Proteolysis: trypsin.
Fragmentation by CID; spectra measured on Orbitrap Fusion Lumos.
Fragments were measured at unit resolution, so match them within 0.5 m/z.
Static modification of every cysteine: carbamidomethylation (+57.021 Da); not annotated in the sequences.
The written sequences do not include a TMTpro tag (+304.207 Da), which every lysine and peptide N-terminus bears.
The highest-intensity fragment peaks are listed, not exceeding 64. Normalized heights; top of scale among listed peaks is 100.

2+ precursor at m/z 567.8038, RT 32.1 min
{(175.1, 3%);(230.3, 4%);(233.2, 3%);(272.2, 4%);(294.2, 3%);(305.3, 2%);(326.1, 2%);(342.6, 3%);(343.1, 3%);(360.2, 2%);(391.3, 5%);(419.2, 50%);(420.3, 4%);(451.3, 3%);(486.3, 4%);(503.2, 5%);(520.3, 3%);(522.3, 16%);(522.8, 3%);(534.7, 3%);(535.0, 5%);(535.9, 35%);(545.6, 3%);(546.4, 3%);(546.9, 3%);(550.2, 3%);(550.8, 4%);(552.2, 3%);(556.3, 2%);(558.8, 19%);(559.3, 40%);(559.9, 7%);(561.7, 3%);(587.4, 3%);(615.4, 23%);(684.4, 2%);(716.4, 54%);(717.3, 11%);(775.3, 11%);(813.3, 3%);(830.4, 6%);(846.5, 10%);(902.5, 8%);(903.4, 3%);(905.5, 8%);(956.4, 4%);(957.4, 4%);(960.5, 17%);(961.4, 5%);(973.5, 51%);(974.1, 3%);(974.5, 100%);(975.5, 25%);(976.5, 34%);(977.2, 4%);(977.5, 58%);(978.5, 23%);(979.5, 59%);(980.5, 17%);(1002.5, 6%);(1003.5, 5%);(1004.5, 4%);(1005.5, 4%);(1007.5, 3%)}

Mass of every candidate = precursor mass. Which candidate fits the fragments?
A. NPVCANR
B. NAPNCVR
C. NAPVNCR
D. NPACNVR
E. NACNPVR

Result: A, NPVCANR. How many b and y ions match? 9 for A, 5 for B, 5 for C, 5 for D and 4 for E.

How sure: confident
Fragment annotation:
* 175.1 = y1
* 360.2 = y3
* 520.3 = y4
* 716.4 = y6
* 419.2 = b1
* 615.4 = b3
* 775.3 = b4
* 846.5 = b5
* 960.5 = b6
* 272.2 = y2-NH3
* 343.1 = y3-NH3
* 503.2 = y4-NH3
* 391.3 = a1
* 587.4 = a3
* 558.8 = prec-H2O^2
* 420.3 = b1 M+1
* 717.3 = y6 M+1
* 961.4 = b6 M+1